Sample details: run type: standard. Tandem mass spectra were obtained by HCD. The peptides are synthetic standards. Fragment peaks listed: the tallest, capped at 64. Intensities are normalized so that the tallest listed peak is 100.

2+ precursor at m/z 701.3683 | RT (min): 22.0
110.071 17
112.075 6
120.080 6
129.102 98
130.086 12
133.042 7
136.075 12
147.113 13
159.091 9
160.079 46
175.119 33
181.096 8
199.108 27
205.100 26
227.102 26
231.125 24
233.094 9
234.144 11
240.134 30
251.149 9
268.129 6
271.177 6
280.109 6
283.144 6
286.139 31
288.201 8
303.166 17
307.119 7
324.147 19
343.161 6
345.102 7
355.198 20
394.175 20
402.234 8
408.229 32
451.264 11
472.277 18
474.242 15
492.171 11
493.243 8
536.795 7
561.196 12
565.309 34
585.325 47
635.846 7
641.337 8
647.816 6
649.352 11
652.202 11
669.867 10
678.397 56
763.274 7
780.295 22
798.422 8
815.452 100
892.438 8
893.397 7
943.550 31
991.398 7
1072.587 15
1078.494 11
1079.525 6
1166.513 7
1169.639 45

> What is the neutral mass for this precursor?
1400.722 Da, found by subtracting 1.00728 from the m/z and multiplying the difference by 2.

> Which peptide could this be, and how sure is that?
MTPEKHLNYLR, 99%

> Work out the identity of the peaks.
110.071 is imm. H; 136.075 is imm. Y; 175.119 is y1; 181.096 is internal TP-H2O; 199.108 is internal TP; 205.100 is a2; 227.102 is internal PE; 233.094 is b2; 251.149 is internal HL; 271.177 is y2-NH3; 288.201 is y2; 355.198 is internal PEK; 408.229 is y6++; 451.264 is y3; 472.277 is y7++; 536.795 is y8++; 565.309 is y4; 585.325 is y9++; 635.846 is y10++; 678.397 is y5; 798.422 is y6-NH3; 815.452 is y6; 943.550 is y7; 1072.587 is y8; 1169.639 is y9